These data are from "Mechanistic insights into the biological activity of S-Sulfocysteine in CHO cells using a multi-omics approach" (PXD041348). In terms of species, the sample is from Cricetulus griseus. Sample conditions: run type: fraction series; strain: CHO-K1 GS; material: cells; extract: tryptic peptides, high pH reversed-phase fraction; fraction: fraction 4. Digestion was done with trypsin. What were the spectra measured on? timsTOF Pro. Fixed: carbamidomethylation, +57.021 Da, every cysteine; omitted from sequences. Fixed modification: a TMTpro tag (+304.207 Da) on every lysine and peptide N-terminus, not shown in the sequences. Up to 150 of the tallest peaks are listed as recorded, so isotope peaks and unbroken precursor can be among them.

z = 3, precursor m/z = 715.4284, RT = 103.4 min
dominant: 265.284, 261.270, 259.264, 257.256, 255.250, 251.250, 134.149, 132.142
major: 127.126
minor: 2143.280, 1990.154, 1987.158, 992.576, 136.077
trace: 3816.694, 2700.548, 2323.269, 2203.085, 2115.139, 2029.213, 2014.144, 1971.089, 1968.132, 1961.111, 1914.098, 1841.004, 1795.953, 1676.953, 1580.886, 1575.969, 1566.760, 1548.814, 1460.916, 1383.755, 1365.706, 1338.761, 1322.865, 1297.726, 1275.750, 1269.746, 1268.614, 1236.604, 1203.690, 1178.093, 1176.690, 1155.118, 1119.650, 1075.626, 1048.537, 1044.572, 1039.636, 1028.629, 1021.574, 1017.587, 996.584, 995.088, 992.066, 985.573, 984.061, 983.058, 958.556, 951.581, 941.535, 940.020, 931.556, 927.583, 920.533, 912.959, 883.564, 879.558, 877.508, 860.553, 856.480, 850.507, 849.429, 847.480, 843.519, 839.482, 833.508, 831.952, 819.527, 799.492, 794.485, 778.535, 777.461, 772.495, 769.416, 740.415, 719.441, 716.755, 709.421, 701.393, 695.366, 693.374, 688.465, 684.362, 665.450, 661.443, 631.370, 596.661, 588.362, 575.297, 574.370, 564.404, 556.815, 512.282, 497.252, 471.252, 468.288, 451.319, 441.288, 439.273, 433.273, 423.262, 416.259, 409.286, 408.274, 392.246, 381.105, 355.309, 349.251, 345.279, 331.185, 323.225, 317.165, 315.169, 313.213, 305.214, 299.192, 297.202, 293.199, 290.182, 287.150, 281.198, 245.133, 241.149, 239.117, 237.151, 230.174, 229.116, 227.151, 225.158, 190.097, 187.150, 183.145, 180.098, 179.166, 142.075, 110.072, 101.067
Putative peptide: YTDKSYLTLK
Certainty: high
Other candidates: none
Elemental formula: C81[13C]21H165N15[15N]6O27
Precursor error: -3.6 ppm
Intensity explained: 25%
Bonds covered: 8 of 9
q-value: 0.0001
Protein's organism: Cricetulus griseus
Order taken from the database: Y1-T2
Peak labels:
127.126  reporter
132.142  reporter
134.149  reporter
136.077  imm(Y)
305.214  cleaved tag
451.319  y1
564.404  y2
665.450  y3
684.362  b3
709.421  parent-H2O+++
740.415  b7++
778.535  y4
847.480  b9++
1028.629  y6
1203.690  b5
1460.916  y7
1575.969  y8
1580.886  b8
1676.953  b9-NH3